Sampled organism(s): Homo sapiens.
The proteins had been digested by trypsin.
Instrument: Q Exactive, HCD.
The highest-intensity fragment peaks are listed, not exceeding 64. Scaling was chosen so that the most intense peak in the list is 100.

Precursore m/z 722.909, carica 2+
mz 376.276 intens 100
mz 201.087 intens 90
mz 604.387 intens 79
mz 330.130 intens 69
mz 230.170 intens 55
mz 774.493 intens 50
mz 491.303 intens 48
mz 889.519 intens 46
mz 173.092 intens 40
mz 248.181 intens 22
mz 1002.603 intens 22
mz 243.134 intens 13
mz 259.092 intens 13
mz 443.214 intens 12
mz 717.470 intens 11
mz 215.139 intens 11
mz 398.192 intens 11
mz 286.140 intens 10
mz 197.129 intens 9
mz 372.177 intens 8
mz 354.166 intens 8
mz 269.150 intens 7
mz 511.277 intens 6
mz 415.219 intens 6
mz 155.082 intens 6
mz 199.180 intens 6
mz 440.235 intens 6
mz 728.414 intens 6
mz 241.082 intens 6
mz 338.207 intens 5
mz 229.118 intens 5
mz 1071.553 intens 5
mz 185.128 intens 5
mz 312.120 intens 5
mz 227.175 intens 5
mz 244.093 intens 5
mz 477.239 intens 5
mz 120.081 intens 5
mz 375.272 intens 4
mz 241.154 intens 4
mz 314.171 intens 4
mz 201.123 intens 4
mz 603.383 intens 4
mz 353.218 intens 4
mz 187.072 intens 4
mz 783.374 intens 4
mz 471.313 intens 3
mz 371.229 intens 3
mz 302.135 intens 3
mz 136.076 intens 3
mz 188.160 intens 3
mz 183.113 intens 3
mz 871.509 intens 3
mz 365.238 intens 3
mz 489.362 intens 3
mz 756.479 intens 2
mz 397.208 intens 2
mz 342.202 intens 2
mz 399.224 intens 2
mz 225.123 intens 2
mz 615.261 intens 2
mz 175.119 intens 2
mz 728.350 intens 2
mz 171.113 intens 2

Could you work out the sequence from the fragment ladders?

Neutral mass 1443.803 Da (precursor m/z 722.909, 2+).

Stepping through the y ions from the C-terminus, beginning from water plus a proton (19.018):
y1 376.276: +357.258 = K(+229.16)
y2 491.303: +115.027 = D
y3 604.387: +113.084 = L/I
y4 717.470: +113.083 = L/I
y5 774.493: +57.023 = G
y6 889.519: +115.026 = D
y7 1002.603: +113.084 = L/I
Difference between MH+ and the last y ion: 442.21 = residues not identified by this step

b series, read from the N-terminus, starting from a proton (1.007):
b2 201.087: +200.080 = possibly A + E
b3 330.130: +129.043 = E
b4 443.214: +113.084 = L/I
b 728.350: +285.136 = possibly E + R, or V + W

What the steps support is (200.080 Da)ELLDGLLDK[TMT6plex]; they leave the rest open. Each L may be isoleucine.

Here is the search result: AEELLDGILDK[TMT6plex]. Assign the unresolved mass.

200.080 = AE (calculated 200.080)
Its calculated mass is 1443.802 Da, and the precursor gives 1443.803.

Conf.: high
Matched peaks:
* 376.276 = y1+
* 201.087 = b2+
* 604.387 = y3+
* 330.130 = b3+
* 230.170 = intact tag
* 774.493 = y5+
* 491.303 = y2+
* 889.519 = y6+
* 173.092 = a2+
* 1002.603 = y7+
* 243.134 = int. EL
* 259.092 = int. EE
* 443.214 = b4+
* 717.470 = y4+
* 215.139 = int. EL-CO
* 286.140 = int. LDG
* 372.177 = int. EEL
* 354.166 = int. EEL-H2O
* 415.219 = a4+
* 199.180 = int. LL-CO
* 241.082 = int. EE-H2O
* 229.118 = int. LD
* 312.120 = b3-H2O+
* 227.175 = int. LL
* 201.123 = int. LD-CO
* 302.135 = a3+
* 871.509 = y6-H2O+
* 756.479 = y5-H2O+
* 342.202 = int. LLD
* 399.224 = int. LLDG
* 225.123 = int. EL-H2O
* 728.350 = b7+
* 171.113 = int. GI